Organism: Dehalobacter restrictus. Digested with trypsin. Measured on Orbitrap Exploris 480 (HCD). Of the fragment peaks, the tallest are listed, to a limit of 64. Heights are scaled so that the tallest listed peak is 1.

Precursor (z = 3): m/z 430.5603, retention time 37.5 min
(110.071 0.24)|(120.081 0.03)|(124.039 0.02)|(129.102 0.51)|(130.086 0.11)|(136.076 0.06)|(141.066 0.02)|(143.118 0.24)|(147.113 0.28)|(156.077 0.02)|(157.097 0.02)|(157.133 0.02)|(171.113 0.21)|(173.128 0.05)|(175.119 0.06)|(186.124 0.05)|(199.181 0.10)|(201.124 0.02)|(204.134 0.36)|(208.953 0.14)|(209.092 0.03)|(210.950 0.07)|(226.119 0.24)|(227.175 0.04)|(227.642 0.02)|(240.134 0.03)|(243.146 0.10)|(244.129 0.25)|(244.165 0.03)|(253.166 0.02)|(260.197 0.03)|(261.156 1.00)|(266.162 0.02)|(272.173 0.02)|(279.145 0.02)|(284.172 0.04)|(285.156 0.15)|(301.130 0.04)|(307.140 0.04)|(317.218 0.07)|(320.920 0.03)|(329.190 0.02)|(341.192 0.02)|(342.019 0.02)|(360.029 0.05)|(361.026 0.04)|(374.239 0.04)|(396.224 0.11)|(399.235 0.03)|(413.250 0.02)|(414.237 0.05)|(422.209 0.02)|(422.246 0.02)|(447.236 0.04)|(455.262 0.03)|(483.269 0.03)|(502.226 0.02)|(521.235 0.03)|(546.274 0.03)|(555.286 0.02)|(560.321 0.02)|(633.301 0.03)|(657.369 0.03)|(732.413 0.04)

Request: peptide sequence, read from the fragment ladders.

Precursor m/z 430.5603 at 3+ works out to 1288.659 Da neutral mass.

y series, reading in from the C-terminus, initial value water plus a proton (19.018):
y1 147.113: +128.095 = K
y2 284.172: +137.059 = H
y3 447.236: +163.064 = Y
y4 560.321: +113.085 = L/I
y5 657.369: +97.048 = P
Remaining mass between the last y ion and MH+: 632.30 = an unread stretch

From the N-terminus, the b series, with one proton (1.007) as its origin:
b? 399.235: +398.228 = an unread stretch
b? 546.274: +147.039 = M(+15.99)
b? 633.301: +87.027 = S

Result: <gap 398.228>M[Oxidation]SPLYHK, incomplete where a mass is shown. Read L as L or I.

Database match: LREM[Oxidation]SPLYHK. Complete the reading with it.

398.228: LRE, 398.228 by calculation
The whole peptide comes to 1288.660 Da, against 1288.659 measured.

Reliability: 0.99
Fragment ions:
110.071,H immonium
129.102,y1-H2O
130.086,y1-NH3
136.076,Y immonium
147.113,y1
253.166,b2-NH3
266.162,y2-H2O
284.172,y2
329.190,y5^2
399.235,b3
447.236,y3
502.226,y8-NH3^2
546.274,b4
560.321,y4
633.301,b5
657.369,y5